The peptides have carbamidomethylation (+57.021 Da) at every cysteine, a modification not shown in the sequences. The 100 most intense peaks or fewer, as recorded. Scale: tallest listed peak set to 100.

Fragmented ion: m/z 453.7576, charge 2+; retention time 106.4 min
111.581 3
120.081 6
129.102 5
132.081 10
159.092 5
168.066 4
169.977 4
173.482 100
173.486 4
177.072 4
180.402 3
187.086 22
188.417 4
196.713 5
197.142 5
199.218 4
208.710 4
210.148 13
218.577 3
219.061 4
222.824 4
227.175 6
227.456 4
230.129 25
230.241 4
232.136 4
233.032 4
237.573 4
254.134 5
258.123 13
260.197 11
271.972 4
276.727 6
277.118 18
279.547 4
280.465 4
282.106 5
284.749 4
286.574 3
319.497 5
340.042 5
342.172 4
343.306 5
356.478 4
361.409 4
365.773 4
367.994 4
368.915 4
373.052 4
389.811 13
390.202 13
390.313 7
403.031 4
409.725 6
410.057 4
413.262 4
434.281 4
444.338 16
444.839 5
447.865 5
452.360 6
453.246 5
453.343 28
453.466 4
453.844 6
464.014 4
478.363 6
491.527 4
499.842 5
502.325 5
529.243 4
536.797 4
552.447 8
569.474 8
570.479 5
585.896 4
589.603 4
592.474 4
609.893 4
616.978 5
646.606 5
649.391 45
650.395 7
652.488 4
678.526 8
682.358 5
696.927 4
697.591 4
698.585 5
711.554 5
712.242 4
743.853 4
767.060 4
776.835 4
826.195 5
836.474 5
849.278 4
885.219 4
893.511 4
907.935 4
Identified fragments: 120.081 (Imm-F), 129.102 (y_1-H2O), 159.092 (Imm-W), 230.129 (a_2), 258.123 (b_2), 260.197 (y_2), 409.725 (y_6-NH3++), 502.325 (y_4), 649.391 (y_5), 650.395 (y_5 isotope)
Proposed sequence: AWFELLK
Confidence: 0.80
Measured neutral mass: 905.501 Da

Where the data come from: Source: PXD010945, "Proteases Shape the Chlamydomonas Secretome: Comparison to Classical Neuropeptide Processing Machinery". Sample source (organism): Chlamydomonas reinhardtii. Experimental condition: material: soluble secretome of mating gametes; extract: SDS-PAGE gel slice, tryptic digest. Digestion of the proteins employed trypsin. Instrument and fragmentation method: Orbitrap Fusion, HCD.